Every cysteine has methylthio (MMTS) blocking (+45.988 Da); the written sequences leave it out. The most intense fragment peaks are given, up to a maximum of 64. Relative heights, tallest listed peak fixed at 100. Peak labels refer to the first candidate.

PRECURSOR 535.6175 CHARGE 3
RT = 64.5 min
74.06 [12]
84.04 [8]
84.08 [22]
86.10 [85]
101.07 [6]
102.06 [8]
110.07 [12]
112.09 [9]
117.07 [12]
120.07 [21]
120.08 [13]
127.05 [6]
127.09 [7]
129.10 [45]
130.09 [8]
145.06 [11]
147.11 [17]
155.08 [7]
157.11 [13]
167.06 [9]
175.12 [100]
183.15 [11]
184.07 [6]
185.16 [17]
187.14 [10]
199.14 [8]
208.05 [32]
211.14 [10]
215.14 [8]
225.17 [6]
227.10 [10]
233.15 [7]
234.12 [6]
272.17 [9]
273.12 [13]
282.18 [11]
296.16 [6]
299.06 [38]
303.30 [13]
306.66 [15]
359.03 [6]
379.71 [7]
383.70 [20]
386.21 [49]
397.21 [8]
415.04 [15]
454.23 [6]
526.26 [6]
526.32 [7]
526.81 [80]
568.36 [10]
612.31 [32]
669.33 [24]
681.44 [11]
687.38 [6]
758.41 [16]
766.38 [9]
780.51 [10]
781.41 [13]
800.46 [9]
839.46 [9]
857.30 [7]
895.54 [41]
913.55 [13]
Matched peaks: imm. E-H2O at 84.04 | imm. K-NH3 at 84.08 | imm. L/I at 86.10 | imm. E at 102.06 | imm. R-NH3 at 112.09 | y1-H2O at 157.11 | y1 at 175.12 | internal-PLA at 282.18 | y6 2+ at 306.66 | y8 2+ at 383.70 | y4 at 386.21 | internal-PLAD at 397.21 | internal-PLADG at 454.23 | y6 at 612.31 | y7 at 669.33 | y8 at 766.38 | b9 at 839.46
Best candidate: KLPLADGSGPGPEPGGR
Probability correct: 0.90
Modified residues: none
Theoretical neutral mass: 1603.8318 Da
Error: -0.7 ppm
Matched intensity: 40%
Backbone bonds with an ion: 5 of 16
Observed mass: 1603.831 Da

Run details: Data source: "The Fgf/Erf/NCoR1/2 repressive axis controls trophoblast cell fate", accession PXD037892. Source species: Mus musculus. Conditions of this sample: strain: TSGFP trophoblast stem cell line; material: trophoblast stem cells; genotype: Tbl1x-3xFlag overexpression; treatment: PD0325901; dose: 3 µM; extract: anti-FLAG co-immunoprecipitation of nuclear extract, on-bead digest; method: Q Exactive HF. Enzyme used for proteolysis: trypsin. These are HCD spectra.